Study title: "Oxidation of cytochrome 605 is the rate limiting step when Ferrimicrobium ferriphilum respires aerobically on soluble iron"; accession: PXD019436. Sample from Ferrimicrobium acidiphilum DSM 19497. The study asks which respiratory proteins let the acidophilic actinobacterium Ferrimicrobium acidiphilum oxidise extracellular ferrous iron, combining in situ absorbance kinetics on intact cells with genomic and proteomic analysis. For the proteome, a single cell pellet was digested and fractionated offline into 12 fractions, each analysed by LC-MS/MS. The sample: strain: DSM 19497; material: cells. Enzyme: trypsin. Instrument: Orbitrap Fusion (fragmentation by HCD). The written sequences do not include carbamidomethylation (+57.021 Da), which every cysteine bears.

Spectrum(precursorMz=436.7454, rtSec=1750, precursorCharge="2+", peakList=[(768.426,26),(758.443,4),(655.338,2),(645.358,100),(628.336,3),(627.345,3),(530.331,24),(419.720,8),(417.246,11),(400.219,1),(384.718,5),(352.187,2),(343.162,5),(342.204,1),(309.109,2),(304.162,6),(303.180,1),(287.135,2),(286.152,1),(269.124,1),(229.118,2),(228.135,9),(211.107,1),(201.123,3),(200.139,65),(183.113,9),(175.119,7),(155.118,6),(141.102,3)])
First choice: NIDLLER
Confidence: 0.99
Modified residues: none; Theoretical neutral mass: 871.4763 Da; Error: -0.1 ppm; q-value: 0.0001; Observed mass: 871.476 Da; Stretches of unproven order: none
Peaks accounted for:
y1 175.119
a2 200.139
internal-ID-CO 201.123
b2-NH3 211.107
b2 228.135
internal-ID 229.118
y2-H2O 286.152
y2-NH3 287.135
y2 304.162
internal-IDL 342.204
b3 343.162
y3-NH3 400.219
y3 417.246
y4 530.331
y5-H2O 627.345
y5-NH3 628.336
y5 645.358
y6 758.443